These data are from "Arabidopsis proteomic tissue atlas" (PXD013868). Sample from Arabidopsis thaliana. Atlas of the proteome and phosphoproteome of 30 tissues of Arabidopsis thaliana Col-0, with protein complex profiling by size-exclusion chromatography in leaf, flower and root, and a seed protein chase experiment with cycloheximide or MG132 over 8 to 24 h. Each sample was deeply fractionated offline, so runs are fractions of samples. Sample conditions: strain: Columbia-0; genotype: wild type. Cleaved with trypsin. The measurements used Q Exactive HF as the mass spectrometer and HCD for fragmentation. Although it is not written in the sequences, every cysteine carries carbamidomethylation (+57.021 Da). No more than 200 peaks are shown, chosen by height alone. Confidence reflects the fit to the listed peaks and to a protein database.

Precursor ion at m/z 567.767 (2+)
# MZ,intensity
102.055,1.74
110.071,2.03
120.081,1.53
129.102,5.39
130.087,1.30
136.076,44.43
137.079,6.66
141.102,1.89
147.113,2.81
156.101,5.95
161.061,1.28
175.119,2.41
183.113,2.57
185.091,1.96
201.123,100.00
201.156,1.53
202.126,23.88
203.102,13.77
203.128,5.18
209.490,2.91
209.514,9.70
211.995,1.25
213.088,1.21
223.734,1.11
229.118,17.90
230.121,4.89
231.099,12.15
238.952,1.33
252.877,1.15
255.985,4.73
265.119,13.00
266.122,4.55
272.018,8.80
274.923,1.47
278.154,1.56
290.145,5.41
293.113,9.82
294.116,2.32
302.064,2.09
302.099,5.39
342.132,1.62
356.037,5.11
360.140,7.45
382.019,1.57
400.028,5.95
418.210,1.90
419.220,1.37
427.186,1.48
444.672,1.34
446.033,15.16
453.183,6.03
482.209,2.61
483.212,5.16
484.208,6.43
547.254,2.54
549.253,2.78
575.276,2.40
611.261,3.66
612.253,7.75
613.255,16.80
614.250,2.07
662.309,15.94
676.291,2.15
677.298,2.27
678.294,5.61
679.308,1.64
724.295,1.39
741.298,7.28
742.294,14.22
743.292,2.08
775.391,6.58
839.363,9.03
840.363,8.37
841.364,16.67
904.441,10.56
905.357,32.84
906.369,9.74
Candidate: TEELSGIDDR, secure
Calculated mass: 1133.5200 Da
Intensity explained: 14%
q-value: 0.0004
Precursor neutral mass: 1133.519 Da
Order not fixed by the main ion series: T1-E2, G6-D8
Ions assigned: 102.055 (imm(E)), 175.119 (y1), 203.102 (a2), 213.088 (b2-18), 231.099 (b2), 290.145 (y2), 342.132 (b3-18), 360.140 (b3), 575.276 (y5), 662.309 (y6), 775.391 (y7), 904.441 (y8)